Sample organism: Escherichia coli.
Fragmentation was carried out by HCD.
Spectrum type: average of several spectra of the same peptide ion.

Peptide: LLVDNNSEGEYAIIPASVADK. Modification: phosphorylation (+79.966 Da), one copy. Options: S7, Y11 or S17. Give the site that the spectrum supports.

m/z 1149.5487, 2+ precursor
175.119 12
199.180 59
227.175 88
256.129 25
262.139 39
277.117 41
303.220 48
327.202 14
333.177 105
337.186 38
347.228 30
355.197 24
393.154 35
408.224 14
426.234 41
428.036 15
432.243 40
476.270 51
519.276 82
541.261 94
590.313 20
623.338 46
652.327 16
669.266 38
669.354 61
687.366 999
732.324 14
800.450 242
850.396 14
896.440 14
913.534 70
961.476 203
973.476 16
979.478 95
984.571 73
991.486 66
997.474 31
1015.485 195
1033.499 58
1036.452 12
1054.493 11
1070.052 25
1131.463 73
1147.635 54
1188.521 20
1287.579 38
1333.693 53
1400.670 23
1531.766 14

Modification site S7, peptide LLVDNNS[Phospho]EGEYAIIPASVADK. The modification must be on S7, not on Y11, to fit y11+ at 1147.635 and y13+ at 1333.693. y5+ at 519.276, y7+ at 687.366 and y8+ at 800.450 can be matched with the modification on S7, but not with it on S17.

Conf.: near certain, 99%
Peak assignments:
199.180	a2+
227.175	b2+
256.129	internal PAS
262.139	y2+
333.177	y3+
355.197	internal PASV
426.234	internal PASVA
432.243	y4+
519.276	y5+
541.261	internal PASVAD
590.313	y6+
652.327	b6-NH3+
669.354	b6+
687.366	y7+
800.450	y8+
913.534	y9+
984.571	y10+
1147.635	y11+
1287.579	b12-H3PO4+
1333.693	y13+
1400.670	b13-H3PO4+
1531.766	y15-H3PO4+